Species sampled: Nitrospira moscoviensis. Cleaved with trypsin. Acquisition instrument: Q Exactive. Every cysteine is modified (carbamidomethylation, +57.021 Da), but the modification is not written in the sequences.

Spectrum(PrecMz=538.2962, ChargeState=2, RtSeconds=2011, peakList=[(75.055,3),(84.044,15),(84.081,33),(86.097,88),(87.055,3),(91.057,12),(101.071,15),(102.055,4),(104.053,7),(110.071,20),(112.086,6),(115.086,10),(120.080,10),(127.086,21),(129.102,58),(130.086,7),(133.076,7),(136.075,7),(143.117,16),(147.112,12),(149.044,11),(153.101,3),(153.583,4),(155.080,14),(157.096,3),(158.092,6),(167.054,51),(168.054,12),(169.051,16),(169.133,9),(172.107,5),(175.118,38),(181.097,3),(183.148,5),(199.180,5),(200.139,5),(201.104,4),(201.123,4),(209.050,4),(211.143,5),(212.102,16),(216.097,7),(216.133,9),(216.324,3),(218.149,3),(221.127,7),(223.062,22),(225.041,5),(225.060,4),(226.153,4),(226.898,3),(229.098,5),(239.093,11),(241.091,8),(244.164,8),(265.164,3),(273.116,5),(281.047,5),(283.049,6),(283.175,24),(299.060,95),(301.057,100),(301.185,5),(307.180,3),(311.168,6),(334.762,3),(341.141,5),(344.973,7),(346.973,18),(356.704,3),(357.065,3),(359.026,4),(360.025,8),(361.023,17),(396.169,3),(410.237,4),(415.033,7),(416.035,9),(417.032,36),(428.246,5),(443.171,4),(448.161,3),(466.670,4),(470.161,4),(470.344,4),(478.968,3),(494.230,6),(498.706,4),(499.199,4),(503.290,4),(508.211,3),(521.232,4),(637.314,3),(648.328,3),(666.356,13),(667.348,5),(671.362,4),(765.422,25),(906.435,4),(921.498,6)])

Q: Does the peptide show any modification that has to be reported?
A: The answer is no.

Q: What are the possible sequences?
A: GPGVVYIQSR
Match confidence: confident

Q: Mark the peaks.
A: y1 +R (175.118), y4 +IQS (503.290), y5 +Y (666.356), y6 +V (765.422), b2 +GP (155.080), b3 +G (212.102), b4 +V (311.168), b5 +V (410.237), y1-17 (158.092), a2 (127.086), a4 (283.175), imm. Q-17 (84.044), imm. L/I (86.097), imm. Q (101.071), imm. R-17 (112.086), imm. Y (136.075)